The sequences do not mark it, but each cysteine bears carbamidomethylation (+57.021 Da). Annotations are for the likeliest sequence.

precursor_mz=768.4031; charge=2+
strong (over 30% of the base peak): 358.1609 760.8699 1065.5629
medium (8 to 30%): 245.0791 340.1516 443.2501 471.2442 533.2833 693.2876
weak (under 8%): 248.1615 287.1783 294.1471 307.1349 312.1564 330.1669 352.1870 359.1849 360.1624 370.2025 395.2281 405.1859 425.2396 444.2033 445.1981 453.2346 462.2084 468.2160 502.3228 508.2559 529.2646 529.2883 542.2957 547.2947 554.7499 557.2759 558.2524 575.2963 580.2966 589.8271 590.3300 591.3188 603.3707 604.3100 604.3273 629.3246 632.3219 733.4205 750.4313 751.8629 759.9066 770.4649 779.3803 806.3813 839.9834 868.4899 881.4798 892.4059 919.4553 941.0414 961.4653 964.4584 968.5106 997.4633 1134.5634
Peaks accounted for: 502.3228: y4, 603.3707: y5 +T, 750.4313: y6 +F, 881.4798: y7 +M, 968.5106: y8 +S, 1065.5629: y9 +P, 533.2833: y9 2+, 589.8271: y10 2+ +I, 245.0791: b2 +ED, 358.1609: b3 +L, 471.2442: b4 +I, 340.1516: b3-H2O, 453.2346: b4-H2O, 330.1669: a3, 443.2501: a4, 693.2876: internal PSMFTE, 590.3300: y10 2+ iso1
Hits:
1) EDLIPSMFTEILK [confident, 99%]
PTMs: none
Formula: C70H114N14O22S
Error: -2.4 ppm
Intensity explained: 60%
Bonds covered: 8 of 12
Measured neutral mass: 1534.792 Da

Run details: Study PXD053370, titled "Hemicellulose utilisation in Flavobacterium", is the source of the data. Sample: Flavobacterium sp. F52. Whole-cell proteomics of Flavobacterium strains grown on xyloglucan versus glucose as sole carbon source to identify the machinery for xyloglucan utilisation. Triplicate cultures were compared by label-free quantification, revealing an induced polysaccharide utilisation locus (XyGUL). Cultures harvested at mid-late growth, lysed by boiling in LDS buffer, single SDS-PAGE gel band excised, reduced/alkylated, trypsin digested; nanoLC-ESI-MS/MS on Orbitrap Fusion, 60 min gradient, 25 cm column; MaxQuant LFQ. The sample: material: whole cells; medium: minimal A medium with glucose. Cleaved with trypsin. The measurements were made on Orbitrap Fusion.